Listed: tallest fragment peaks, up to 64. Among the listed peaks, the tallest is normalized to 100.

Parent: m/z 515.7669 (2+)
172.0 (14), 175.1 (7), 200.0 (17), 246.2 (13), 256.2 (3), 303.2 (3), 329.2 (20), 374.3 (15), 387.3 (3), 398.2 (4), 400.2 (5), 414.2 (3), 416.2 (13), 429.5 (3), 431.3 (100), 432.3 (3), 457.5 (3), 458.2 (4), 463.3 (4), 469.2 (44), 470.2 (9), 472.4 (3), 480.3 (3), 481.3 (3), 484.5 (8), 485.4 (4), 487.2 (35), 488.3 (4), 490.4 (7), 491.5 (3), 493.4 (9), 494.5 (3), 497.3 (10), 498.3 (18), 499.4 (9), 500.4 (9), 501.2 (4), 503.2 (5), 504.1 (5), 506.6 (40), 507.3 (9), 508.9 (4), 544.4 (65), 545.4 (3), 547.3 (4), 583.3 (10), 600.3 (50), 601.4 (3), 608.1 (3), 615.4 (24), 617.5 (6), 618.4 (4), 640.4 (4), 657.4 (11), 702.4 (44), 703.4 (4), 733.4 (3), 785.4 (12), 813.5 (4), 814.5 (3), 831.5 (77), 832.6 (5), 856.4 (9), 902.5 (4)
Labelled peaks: y_4 (431.3), y_8 (831.5), y_5 (544.4), b_6 (600.3), y_7 (702.4), b_5-H2O (469.2), precursor-H2O 2+ (506.6), b_5 (487.2), y_6 (615.4), b_3 (329.2), b_2 (200.0), y_3 (374.3), a_2 (172.0), b_4 (416.2), y_2 (246.2), b_8 (785.4), b_7 (657.4), b_9 (856.4), b_5-H2O M+1 (470.2), y_1 (175.1), y_8 M+1 (832.6), b_5 M+1 (488.3), y_8-H2O (813.5), b_4-H2O (398.2), y_7 M+1 (703.4), y_9 (902.5), y_4-NH3 (414.2), b_6 M+1 (601.4), y_4 M+1 (432.3), y_5 M+1 (545.4)
Best candidate: [+57.0215]-AAESALGQAR (70%)
Observed mass: 1029.519 Da

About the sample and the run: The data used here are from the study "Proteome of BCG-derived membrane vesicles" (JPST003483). The sample is from Mycobacterium tuberculosis variant bovis BCG. Sample details: strain: BCG; material: membrane vesicles; extract: SDS-PAGE in-gel tryptic digest. The sample was digested using trypsin. The instrument in this experiment was LTQ Orbitrap Velos Pro. Fragment m/z values are accurate only to about 0.5.